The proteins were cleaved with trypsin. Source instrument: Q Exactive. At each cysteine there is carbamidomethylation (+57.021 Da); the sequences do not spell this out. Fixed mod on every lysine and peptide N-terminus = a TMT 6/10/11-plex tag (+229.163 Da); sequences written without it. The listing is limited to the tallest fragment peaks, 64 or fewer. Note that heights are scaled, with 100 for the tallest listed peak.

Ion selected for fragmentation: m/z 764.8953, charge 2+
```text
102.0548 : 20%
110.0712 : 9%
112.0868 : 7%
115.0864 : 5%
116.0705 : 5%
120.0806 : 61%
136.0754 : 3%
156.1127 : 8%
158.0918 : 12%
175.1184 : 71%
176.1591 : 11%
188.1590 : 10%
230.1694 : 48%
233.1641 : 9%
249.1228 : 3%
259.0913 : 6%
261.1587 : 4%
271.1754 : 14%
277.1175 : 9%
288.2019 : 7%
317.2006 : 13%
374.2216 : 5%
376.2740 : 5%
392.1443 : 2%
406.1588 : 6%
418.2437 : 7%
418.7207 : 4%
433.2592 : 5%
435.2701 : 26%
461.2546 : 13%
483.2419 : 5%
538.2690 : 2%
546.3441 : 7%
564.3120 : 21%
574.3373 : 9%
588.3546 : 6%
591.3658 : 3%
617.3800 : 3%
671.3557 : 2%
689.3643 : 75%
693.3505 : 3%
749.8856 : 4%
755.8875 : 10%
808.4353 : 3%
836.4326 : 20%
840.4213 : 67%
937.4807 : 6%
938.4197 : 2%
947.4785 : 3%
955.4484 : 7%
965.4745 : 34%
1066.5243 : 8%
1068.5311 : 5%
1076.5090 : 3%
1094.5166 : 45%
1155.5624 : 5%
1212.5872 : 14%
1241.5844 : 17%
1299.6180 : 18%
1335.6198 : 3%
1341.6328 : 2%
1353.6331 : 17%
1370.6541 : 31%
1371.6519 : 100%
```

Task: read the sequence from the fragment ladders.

Converting the precursor at m/z 764.8953 (2+) to neutral mass gives 1527.776 Da.

With water plus a proton (19.018) as the starting point, the y ladder from the C-terminus reads:
y1 175.1184: +156.1006 = R
y2 288.2019: +113.0835 = L/I
y3 435.2701: +147.0682 = F
y4 564.3120: +129.0419 = E
y5 693.3505: +129.0385 = E
y6 840.4213: +147.0708 = F
y7 955.4484: +115.0271 = D
y8 1068.5311: +113.0827 = L/I
y9 1155.5624: +87.0313 = S
y10 1212.5872: +57.0248 = G
Delta (MH+ - last y): 316.20 = S with the terminal +229.16

Starting from a proton (1.007), the b series reads from the N-terminus:
b1 317.2006: +316.1933 = S with the terminal +229.16
b2 374.2216: +57.0210 = G
b3 461.2546: +87.0330 = S
b4 574.3373: +113.0827 = L/I
b5 689.3643: +115.0270 = D
b6 836.4326: +147.0683 = F
b7 965.4745: +129.0419 = E
b8 1094.5166: +129.0421 = E
b9 1241.5844: +147.0678 = F
MH+ - H2O - last b ion: 269.19 = a gap (could be L/I + R, in either order)

Matched to SGSLDFEEFLR, 1527.777 Da calc. The ladders do not distinguish L from I.

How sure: confident, 99%
Fragment matches:
  102.0548 immonium E
  112.0868 immonium R-NH3
  120.0806 immonium F
  158.0918 y1-NH3
  175.1184 y1
  230.1694 whole tag
  233.1641 FL-CO internal
  249.1228 FE-CO internal
  259.0913 EE internal
  261.1587 FL internal
  271.1754 y2-NH3
  277.1175 FE internal
  288.2019 y2
  317.2006 b1
  374.2216 b2
  392.1443 DFE internal
  406.1588 FEE internal
  418.2437 y3-NH3
  433.2592 a3
  435.2701 y3
  461.2546 b3
  546.3441 a4
  564.3120 y4
  574.3373 b4
  671.3557 b5-H2O
  689.3643 b5
  693.3505 y5
  755.8875 precursor-H2O++
  808.4353 a6
  836.4326 b6
  840.4213 y6
  937.4807 a7
  938.4197 y7-NH3
  955.4484 y7
  965.4745 b7
  1066.5243 a8
  1068.5311 y8
  1076.5090 b8-H2O
  1094.5166 b8
  1155.5624 y9
  1212.5872 y10
  1241.5844 b9